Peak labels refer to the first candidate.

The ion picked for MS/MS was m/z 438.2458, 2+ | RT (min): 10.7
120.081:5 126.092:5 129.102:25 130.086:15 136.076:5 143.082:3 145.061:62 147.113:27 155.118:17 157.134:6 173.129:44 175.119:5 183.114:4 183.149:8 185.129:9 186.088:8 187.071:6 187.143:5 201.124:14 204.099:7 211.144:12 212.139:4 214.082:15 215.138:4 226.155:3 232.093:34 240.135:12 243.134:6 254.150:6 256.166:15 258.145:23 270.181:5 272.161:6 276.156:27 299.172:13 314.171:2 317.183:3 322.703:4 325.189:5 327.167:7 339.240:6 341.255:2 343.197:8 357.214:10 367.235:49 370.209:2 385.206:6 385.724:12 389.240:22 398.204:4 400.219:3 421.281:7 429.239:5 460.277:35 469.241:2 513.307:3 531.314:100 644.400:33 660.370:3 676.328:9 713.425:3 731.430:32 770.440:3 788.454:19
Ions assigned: 147.113 is y1 +K, 276.156 is y2 +E, 389.240 is y3 +L, 460.277 is y4 +A, 531.314 is y5 +A, 644.400 is y6 +L, 322.703 is y6^2, 731.430 is y7 +S, 788.454 is y8 +G, 145.061 is b2 +SG, 232.093 is b3 +S, 129.102 is y1-H2O, 130.086 is y1-NH3, 258.145 is y2-H2O, 513.307 is y5-H2O, 713.425 is y7-H2O, 357.214 is y7-H2O^2, 770.440 is y8-H2O, 385.724 is y8-H2O^2, 214.082 is b3-H2O, 327.167 is b4-H2O, 398.204 is b5-H2O, 469.241 is b6-H2O, 204.099 is a3, 429.239 is p-H2O^2, 143.082 is internal AA, 157.134 is internal LA-CO, 173.129 is internal SL-CO, 183.114 is internal SL-H2O, 185.129 is internal LA, 201.124 is internal SL, 215.138 is internal LE-CO, 243.134 is internal LE, 254.150 is internal SLA-H2O, 256.166 is internal LAA, 272.161 is internal SLA, 314.171 is internal ALE, 343.197 is internal SLAA, 385.206 is internal AALE
Sequences that fit:
1. SGSLAALEK (confident, 99%)
Mods: none
Elemental formula: C37H66N10O14
Monoisotopic mass: 874.4760 Da
Error: +1.2 ppm
Explained intensity: 77%
Cleavages seen: 8 of 8
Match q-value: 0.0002

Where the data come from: Experimental condition: strain: H9c2. Proteolysis was carried out with trypsin. Ion dissociation was performed by HCD.